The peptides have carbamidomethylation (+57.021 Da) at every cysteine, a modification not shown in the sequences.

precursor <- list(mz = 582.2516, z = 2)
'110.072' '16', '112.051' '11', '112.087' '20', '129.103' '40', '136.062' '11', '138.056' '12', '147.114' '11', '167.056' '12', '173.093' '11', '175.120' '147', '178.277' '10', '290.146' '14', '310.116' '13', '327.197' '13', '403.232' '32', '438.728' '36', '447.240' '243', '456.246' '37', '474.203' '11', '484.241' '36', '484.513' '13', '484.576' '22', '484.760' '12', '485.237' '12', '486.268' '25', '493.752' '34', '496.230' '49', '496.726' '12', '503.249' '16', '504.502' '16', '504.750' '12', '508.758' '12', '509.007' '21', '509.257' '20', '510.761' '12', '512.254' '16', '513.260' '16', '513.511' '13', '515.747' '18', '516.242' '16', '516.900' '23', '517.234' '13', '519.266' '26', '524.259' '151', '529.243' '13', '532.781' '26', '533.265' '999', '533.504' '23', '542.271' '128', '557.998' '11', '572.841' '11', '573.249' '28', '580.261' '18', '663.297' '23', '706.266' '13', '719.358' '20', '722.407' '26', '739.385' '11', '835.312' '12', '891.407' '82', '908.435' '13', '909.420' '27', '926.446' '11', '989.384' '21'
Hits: {"GDHNRT(+79.97)LDR": "99%"}
Modifications: phosphorylation on T6; Chemical formula: C42H71N18O19P; Calculated monoisotopic mass: 1162.4880 Da; Precursor mass error: +0.5 ppm; Cleavages seen: 6 of 8
Fragment assignments: 175.120 [y1+], 290.146 [y2+], 403.232 [y3+], 496.230 [y7++], 310.116 [b3+], 580.261 [b5+], 989.384 [b8+], 486.268 [y4-H3PO4+], 447.240 [y7-H3PO4++], 504.750 [y8-H3PO4++], 663.297 [b6-H3PO4+], 891.407 [b8-H3PO4+], 533.265 [parent-H3PO4++], 573.249 [parent-H2O++], 110.072 [immonium H], 112.087 [immonium R-NH3], 496.726 [y7++ M+1]

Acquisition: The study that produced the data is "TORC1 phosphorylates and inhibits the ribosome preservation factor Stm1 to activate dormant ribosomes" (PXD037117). The study's record names Saccharomyces cerevisiae and Homo sapiens. Instrument | Orbitrap Fusion Lumos.